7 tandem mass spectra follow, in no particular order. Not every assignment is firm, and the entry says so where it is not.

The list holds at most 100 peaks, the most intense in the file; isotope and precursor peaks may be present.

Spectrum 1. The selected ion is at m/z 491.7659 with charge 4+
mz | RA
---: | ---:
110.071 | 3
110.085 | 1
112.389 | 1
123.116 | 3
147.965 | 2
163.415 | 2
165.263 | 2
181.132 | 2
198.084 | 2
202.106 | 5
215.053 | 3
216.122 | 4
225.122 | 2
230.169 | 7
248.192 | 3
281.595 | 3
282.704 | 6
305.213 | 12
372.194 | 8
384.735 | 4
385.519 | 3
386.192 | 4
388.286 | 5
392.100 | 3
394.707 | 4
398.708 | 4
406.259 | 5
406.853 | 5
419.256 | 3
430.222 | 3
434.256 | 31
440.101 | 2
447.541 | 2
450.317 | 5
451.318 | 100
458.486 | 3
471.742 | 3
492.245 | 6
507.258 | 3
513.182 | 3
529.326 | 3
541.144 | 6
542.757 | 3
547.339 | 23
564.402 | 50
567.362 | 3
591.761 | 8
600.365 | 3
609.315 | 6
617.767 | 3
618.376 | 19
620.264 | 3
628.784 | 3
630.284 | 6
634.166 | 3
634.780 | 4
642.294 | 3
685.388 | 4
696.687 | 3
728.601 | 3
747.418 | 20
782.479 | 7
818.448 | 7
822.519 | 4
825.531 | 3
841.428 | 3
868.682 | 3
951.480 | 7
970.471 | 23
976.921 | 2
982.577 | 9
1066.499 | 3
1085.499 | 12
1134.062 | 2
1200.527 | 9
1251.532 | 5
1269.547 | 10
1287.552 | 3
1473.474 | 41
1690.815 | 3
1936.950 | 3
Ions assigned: 451.318 -> y1 +K(+304.21), 564.402 -> y2 +L, 282.704 -> y2++, 609.315 -> y8++, 434.256 -> b1 +(+304.21)-E, 547.339 -> b2 +L, 618.376 -> b3 +A, 747.418 -> b4 +E, 818.448 -> b5 +A, 1085.499 -> b7 +QD(+23.96), 1200.527 -> b8 +D, 1287.552 -> b9 +S, 529.326 -> b2-H2O, 600.365 -> b3-H2O, 1269.547 -> b9-H2O, 406.259 -> a1, 305.213 -> tag ion
Top hit: (+304.21)-ELAEAQDDSILK(+304.21) plus an aluminium ion in place of three protons (+23.958 Da), site not determined
How sure: fairly confident

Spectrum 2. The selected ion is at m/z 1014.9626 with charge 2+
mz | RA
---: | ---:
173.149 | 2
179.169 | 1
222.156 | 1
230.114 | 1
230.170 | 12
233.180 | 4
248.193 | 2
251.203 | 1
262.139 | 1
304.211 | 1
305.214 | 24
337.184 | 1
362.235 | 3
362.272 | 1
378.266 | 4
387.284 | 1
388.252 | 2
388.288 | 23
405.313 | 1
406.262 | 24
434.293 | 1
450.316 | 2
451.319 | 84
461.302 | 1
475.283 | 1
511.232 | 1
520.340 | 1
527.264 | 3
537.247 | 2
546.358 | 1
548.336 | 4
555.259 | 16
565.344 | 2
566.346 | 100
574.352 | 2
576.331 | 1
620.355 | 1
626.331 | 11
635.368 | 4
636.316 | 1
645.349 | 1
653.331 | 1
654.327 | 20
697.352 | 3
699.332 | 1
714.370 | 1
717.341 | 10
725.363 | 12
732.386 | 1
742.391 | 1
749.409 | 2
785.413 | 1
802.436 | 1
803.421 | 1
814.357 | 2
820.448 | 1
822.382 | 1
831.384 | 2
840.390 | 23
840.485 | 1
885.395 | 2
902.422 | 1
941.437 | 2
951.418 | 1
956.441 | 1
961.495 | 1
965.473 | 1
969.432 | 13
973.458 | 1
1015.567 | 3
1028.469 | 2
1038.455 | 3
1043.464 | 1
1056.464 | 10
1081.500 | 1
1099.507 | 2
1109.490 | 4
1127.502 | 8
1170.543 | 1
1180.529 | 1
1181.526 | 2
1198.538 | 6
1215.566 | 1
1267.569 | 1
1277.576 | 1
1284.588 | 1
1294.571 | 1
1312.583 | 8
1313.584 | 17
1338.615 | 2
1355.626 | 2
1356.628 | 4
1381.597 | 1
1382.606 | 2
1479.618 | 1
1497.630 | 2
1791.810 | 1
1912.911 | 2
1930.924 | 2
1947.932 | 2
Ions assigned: 451.319 -> y1 +K[+304.2071], 566.346 -> y2 +D, 717.341 -> y3 +C[+47.9847], 831.384 -> y4 +N, 902.422 -> y5 +A, 973.458 -> y6 +A, 406.262 -> b1 +[+304.2071]-T, 555.259 -> b2 +C[+45.9877], 654.327 -> b3 +V, 725.363 -> b4 +A, 840.390 -> b5 +D, 969.432 -> b6 +E, 1056.464 -> b7 +S, 1127.502 -> b8 +A, 1198.538 -> b9 +A, 1312.583 -> b10 +N, 434.293 -> y1-NH3, 548.336 -> y2-H2O, 699.332 -> y3-H2O, 814.357 -> y4-NH3, 885.395 -> y5-NH3, 1043.464 -> y7-NH3, 537.247 -> b2-H2O, 636.316 -> b3-H2O, 822.382 -> b5-H2O, 951.418 -> b6-H2O, 1038.455 -> b7-H2O, 1109.490 -> b8-H2O, 1180.529 -> b9-H2O, 1294.571 -> b10-H2O, 378.266 -> a1, 527.264 -> a2, 626.331 -> a3, 941.437 -> a6, 1028.469 -> a7, 1099.507 -> a8, 1170.543 -> a9, 1284.588 -> a10, 230.114 -> int(SAA), 305.214 -> tag ion
Top hit: [+304.2071]-TC[+45.9877]VADESAANC[+47.9847]DK[+304.2071]
How sure: tentative

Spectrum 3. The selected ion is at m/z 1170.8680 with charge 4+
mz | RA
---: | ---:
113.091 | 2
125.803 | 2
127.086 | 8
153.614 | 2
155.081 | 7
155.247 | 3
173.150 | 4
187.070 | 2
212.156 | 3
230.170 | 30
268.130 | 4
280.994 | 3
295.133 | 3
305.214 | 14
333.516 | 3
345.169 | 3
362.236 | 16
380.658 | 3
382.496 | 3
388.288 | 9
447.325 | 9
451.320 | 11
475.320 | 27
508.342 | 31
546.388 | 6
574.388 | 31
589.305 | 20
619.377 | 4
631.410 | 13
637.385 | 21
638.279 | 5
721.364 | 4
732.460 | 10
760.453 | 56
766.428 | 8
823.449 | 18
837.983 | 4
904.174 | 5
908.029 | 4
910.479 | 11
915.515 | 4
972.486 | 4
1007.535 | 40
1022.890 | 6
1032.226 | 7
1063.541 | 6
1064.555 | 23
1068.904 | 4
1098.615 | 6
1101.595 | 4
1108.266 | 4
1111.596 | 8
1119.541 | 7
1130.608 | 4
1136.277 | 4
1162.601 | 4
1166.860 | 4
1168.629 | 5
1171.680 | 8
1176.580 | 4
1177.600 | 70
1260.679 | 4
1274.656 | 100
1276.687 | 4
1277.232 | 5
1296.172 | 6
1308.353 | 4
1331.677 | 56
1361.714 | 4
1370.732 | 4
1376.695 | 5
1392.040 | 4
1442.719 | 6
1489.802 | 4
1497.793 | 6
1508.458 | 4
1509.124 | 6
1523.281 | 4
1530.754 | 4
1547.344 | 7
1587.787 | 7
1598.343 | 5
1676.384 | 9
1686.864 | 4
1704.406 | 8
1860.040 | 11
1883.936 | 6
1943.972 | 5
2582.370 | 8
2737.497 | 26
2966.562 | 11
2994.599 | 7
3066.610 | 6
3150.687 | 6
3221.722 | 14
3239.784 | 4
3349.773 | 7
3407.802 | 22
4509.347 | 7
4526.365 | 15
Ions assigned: 451.320 -> y1 +K(+304.21), 508.342 -> y2 +G, 637.385 -> y3 +E, 766.428 -> y4 +E, 823.449 -> y5 +G, 910.479 -> y6 +S, 1007.535 -> y7 +P, 1064.555 -> y8 +G, 1177.600 -> y9 +P(+15.99), 589.305 -> y9++, 1274.656 -> y10 +P, 1331.677 -> y11 +G, 1587.787 -> y14 +GAQ, 1686.864 -> y15 +V, 1943.972 -> y18 +P(+15.99)GS, 972.486 -> y18++, 362.236 -> b1 +(+304.21)-G, 475.320 -> b2 +L, 574.388 -> b3 +V, 631.410 -> b4 +G, 760.453 -> b5 +E, 1098.615 -> b9, 837.983 -> b12++ +GSK(+304.21), 2737.497 -> b20, 2994.599 -> b23 +P(+15.99)GS, 1497.793 -> b23++, 1547.344 -> b24++ +V, 3150.687 -> b25 +G, 3221.722 -> b26 +A, 3349.773 -> b27 +Q, 1136.277 -> b28+++ +G, 1168.629 -> b29+++ +P, 619.377 -> y3-H2O, 1442.719 -> y12-NH3, 721.364 -> y12-H2O++, 447.325 -> a2, 546.388 -> a3, 732.460 -> a5, 127.086 -> int(GP-CO), 155.081 -> int(GP), 187.070 -> int(GE), 268.130 -> int(P(+15.99)GP), 305.214 -> tag ion
Top hit: (+304.21)-GLVGEP(+15.99)GPAGSK(+304.21)GESGNK(+304.21)GEP(+15.99)GSVGAQGPP(+15.99)GPSGEEGK(+304.21)
How sure: leaning

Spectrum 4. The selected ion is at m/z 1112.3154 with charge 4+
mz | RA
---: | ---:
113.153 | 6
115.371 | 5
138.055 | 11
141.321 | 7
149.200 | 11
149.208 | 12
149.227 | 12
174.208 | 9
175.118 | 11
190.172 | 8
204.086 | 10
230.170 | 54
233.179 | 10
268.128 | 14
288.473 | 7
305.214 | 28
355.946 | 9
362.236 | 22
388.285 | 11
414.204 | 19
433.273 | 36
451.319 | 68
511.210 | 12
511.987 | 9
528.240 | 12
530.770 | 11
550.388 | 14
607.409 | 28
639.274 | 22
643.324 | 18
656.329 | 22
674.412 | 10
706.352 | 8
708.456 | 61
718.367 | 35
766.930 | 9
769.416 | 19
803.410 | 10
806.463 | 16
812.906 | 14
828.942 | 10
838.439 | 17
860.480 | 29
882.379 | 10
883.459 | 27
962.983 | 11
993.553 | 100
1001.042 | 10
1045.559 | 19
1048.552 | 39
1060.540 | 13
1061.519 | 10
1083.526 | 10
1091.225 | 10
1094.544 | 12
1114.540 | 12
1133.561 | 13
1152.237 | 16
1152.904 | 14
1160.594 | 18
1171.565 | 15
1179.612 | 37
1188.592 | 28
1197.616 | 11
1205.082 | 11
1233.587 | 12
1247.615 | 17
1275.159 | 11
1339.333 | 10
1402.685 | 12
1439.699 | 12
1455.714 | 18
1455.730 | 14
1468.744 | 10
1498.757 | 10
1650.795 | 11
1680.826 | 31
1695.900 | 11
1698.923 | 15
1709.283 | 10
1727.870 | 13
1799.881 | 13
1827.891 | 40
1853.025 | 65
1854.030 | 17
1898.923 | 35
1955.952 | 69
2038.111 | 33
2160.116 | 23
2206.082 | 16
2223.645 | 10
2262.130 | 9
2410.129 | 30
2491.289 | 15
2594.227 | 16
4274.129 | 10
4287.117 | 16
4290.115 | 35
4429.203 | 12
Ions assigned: 451.319 -> y1 +K(+304.21), 550.388 -> y2 +V, 607.409 -> y3 +G, 708.456 -> y4 +T, 993.553 -> y7 +P(+15.99)GD, 1179.612 -> y9 +GE, 806.463 -> y10++ +K(+304.21), 1853.025 -> y13 +P(+15.99)GA, 2038.111 -> y15 +GQ, 1197.616 -> y19++, 2491.289 -> y20 +P, 362.236 -> b1 +(+304.21)-G, 433.273 -> b2 +A, 718.367 -> b5 +P(+15.99)GD, 1060.540 -> b8 +RGE, 530.770 -> b8++, 1188.592 -> b10 +AG, 643.324 -> b11++ +P, 1455.714 -> b13 +P(+15.99)G, 1680.826 -> b16 +PAG, 1827.891 -> b17 +F, 1898.923 -> b18 +A, 1955.952 -> b19 +G, 1083.526 -> b21++ +PP(+15.99), 1205.082 -> b24++ +GAD, 1233.587 -> b25++ +G, 2594.227 -> b26 +Q, 1114.540 -> b9-NH3, 1171.565 -> b10-NH3, 1160.594 -> a10, 268.128 -> int(GPP(+15.99)), 511.210 -> int(PP(+15.99)GADG), 674.412 -> int(P(+15.99)GAK(+304.21)), 860.480 -> int(P(+15.99)GAK(+304.21)GE), 305.214 -> tag ion, 1854.030 -> y13 isotope
Top hit: (+304.21)-GAP(+15.99)GDRGEAGPP(+15.99)GPAGFAGPP(+15.99)GADGQP(+15.99)GAK(+304.21)GEP(+15.99)GDTGVK(+304.21)
How sure: leaning

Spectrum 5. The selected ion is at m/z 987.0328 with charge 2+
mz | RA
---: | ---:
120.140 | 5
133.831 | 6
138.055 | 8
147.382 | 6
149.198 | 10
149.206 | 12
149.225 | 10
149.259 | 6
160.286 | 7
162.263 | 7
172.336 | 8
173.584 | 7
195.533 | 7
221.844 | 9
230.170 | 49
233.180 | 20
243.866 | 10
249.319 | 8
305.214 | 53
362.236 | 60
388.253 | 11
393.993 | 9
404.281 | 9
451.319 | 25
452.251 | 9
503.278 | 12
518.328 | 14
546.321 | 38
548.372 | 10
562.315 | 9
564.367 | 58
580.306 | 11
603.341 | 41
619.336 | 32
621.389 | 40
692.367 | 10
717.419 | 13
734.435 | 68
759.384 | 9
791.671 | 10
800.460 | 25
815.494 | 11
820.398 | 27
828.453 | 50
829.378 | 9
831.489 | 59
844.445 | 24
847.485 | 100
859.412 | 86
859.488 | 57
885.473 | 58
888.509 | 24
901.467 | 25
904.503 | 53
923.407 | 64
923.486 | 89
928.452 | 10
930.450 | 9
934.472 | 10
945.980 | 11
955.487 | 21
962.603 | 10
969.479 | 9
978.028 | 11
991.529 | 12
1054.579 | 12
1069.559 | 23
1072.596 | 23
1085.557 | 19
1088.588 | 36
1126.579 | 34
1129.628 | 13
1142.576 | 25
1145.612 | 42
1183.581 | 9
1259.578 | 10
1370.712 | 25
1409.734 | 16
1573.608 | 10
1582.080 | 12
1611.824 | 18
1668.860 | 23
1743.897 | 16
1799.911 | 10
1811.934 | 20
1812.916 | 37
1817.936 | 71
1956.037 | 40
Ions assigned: 451.319 -> y1 +K(+304.21), 564.367 -> y2 +P(+15.99), 621.389 -> y3 +G, 734.435 -> y4 +P(+15.99), 847.485 -> y5 +P(+15.99), 904.503 -> y6 +G, 991.529 -> y7 +S, 1088.588 -> y8 +P, 1145.612 -> y9 +G, 1370.712 -> y11 +PQ, 1611.824 -> y14 +PSG, 362.236 -> b1 +(+304.21)-G, 546.321 -> b3 +PS, 603.341 -> b4 +G, 828.453 -> b6 +PQ, 885.473 -> b7 +G, 1069.559 -> b9 +PS, 1126.579 -> b10 +G, 1409.734 -> y12-H2O, 518.328 -> a3, 800.460 -> a6, 978.028 -> p-H2O++, 305.214 -> tag ion
Top hit: (+304.21)-GPSGPQGPSGP(+15.99)P(+15.99)GP(+15.99)K(+304.21)
How sure: tentative
Close rivals: (+304.21)-GPSGPQGP(+15.99)SGPP(+15.99)GP(+15.99)K(+304.21) [doubtful]

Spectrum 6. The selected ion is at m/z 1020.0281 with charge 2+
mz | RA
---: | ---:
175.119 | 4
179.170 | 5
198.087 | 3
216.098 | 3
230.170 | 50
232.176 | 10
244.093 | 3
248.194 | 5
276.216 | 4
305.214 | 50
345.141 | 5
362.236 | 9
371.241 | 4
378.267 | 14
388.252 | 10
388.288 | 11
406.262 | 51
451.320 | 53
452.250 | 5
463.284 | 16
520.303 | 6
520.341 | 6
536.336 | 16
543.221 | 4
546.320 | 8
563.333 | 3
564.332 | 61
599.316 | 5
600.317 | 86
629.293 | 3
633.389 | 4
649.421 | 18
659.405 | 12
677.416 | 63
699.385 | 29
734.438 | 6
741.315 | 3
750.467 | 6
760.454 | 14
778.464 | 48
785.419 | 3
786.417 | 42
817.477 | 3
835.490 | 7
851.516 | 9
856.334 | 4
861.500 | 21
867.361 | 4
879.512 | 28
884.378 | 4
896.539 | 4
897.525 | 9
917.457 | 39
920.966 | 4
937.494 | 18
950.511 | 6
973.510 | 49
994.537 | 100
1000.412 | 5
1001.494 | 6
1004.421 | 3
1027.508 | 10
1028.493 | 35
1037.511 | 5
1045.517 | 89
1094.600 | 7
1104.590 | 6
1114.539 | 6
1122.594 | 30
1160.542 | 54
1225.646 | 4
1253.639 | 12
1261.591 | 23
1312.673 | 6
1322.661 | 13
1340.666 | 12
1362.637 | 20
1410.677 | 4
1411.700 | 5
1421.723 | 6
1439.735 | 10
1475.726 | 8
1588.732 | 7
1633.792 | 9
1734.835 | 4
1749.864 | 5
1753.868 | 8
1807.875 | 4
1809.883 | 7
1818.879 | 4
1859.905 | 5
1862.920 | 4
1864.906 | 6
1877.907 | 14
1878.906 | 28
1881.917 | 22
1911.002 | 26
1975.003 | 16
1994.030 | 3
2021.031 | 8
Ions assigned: 451.320 -> y1 +K[+304.2071], 600.317 -> y2 +C[+45.9877], 699.385 -> y3 +V, 786.417 -> y4 +S, 917.457 -> y5 +M, 1045.517 -> y6 +Q, 1160.542 -> y7 +N[+0.9840], 1261.591 -> y8 +T, 1362.637 -> y9 +T, 1475.726 -> y10 +L, 1633.792 -> y12 +GT, 406.262 -> b1 +[+304.2071]-T, 463.284 -> b2 +G, 564.332 -> b3 +T, 677.416 -> b4 +L, 778.464 -> b5 +T, 879.512 -> b6 +T, 994.537 -> b7 +N[+0.9840], 1122.594 -> b8 +Q, 1253.639 -> b9 +M, 1340.666 -> b10 +S, 1439.735 -> b11 +V, 1588.732 -> b12 +C[+45.9877], 1027.508 -> y6-H2O, 1028.493 -> y6-NH3, 546.320 -> b3-H2O, 659.405 -> b4-H2O, 760.454 -> b5-H2O, 861.500 -> b6-H2O, 1104.590 -> b8-H2O, 1322.661 -> b10-H2O, 1421.723 -> b11-H2O, 378.267 -> a1, 536.336 -> a3, 649.421 -> a4, 750.467 -> a5, 851.516 -> a6, 1094.600 -> a8, 1225.646 -> a9, 1312.673 -> a10, 216.098 -> int(N[+0.9840]Q-CO), 244.093 -> int(N[+0.9840]Q), 345.141 -> int(TN[+0.9840]Q), 305.214 -> tag ion
Top hit: [+304.2071]-TGTLTTN[+0.9840]QMSVC[+45.9877]K[+304.2071]
How sure: fairly confident

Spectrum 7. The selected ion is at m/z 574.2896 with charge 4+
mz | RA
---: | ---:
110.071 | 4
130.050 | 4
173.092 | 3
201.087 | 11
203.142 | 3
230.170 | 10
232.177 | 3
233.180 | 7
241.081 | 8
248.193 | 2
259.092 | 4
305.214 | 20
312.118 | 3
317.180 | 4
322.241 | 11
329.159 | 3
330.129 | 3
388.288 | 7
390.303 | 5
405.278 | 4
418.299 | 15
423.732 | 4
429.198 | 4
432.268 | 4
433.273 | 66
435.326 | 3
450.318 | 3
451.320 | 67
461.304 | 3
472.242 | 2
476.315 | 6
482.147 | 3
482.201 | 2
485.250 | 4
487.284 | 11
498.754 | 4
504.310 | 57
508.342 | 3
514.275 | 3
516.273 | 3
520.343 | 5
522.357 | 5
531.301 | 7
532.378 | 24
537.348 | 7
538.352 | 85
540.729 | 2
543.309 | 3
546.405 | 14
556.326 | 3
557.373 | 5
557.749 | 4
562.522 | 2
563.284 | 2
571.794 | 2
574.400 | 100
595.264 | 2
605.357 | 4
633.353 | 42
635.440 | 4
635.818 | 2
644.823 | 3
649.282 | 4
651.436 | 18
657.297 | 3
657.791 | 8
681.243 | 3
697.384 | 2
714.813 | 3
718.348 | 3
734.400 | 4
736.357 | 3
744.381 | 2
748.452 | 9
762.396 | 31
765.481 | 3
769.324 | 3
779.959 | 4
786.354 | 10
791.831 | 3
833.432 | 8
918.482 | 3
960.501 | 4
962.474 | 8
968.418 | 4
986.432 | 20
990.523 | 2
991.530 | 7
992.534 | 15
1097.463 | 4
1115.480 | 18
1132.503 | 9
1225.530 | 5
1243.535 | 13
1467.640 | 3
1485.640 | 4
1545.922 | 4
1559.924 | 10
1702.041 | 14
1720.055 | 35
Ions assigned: 451.320 -> y1 +K(+304.21), 538.352 -> y2 +S, 651.436 -> y3 +L, 765.481 -> y4 +N, 433.273 -> b1 +(+304.21)-Q, 504.310 -> b2 +A, 633.353 -> b3 +E, 762.396 -> b4 +E, 833.432 -> b5 +A, 986.432 -> b6 +E(+23.96), 1115.480 -> b7 +E, 1243.535 -> b8 +Q, 520.343 -> y2-H2O, 748.452 -> y4-NH3, 487.284 -> b2-NH3, 744.381 -> b4-H2O, 968.418 -> b6-H2O, 1097.463 -> b7-H2O, 1225.530 -> b8-H2O, 405.278 -> a1, 476.315 -> a2, 605.357 -> a3, 734.400 -> a4, 173.092 -> int(AE-CO), 201.087 -> int(AE), 241.081 -> int(EE-H2O), 259.092 -> int(EE), 312.118 -> int(AEE-H2O), 330.129 -> int(AEE), 482.147 -> int(AE(+23.96)EQ), 305.214 -> tag ion
Top hit: (+304.21)-QAEEAEEQANTNLSK(+304.21) with an aluminium ion in place of three protons (+23.958 Da) (unlocalised)
How sure: fairly confident

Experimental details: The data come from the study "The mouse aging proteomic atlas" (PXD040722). Species sampled: Mus musculus. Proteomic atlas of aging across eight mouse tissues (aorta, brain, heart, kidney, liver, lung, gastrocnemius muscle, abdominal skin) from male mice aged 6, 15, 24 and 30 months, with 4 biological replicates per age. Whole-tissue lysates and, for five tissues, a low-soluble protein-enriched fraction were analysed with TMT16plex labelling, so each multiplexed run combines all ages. Protease for the digest: trypsin. The instrument in this experiment was Orbitrap Fusion Lumos.